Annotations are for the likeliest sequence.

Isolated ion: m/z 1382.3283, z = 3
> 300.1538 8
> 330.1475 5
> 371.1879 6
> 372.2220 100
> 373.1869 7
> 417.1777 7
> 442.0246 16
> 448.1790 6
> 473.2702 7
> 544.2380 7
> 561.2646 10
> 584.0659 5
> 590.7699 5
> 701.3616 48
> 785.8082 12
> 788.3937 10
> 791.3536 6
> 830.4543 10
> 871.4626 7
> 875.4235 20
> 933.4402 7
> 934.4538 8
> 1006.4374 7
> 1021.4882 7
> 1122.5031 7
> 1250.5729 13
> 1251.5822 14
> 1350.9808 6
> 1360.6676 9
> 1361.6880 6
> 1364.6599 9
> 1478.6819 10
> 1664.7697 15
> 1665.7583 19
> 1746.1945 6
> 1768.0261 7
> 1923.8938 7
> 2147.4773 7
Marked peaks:
* 372.22 = y4
* 473.27 = y5
* 701.36 = y7
* 788.39 = y8
* 875.42 = y9
* 1250.57 = y12
* 1478.68 = y14
* 1664.77 = y15
* 300.15 = b3
* 561.26 = b5
* 933.44 = b8
* 1923.89 = y17-17
* 544.24 = b5-17
* 330.15 = internal PMT
* 373.19 = internal PFQ
* 417.18 = internal SPMT
* 1251.58 = y12+i
Candidate: ALDFNPFQSNLLASGANDSEIYIWDLNNFSSPMTPGAK (prob. 90%)
Mods: none
Precursor mass error: +2.6 ppm
Explained intensity: 63%
Bonds covered: 11 of 37
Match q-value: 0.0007
Source protein: Protein transport protein Sec31A (SEC31B, A0A671XY19)
Residues: 128-165
Taxon: Sparus aurata
Neutral mass: 4143.963 Da
Order not shown by the fragments: A1-D3, F4-N5, P6-Q8, S9-I23, D25-L26, N27-F29, P32-M33, P35-K38

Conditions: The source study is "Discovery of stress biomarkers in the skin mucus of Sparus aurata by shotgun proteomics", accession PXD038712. Sample species: Sparus aurata. Conditions of this sample: material: skin mucus; treatment: repeated net-handling. Peptides were produced with trypsin as the protease. Note that the instrument was Q Exactive.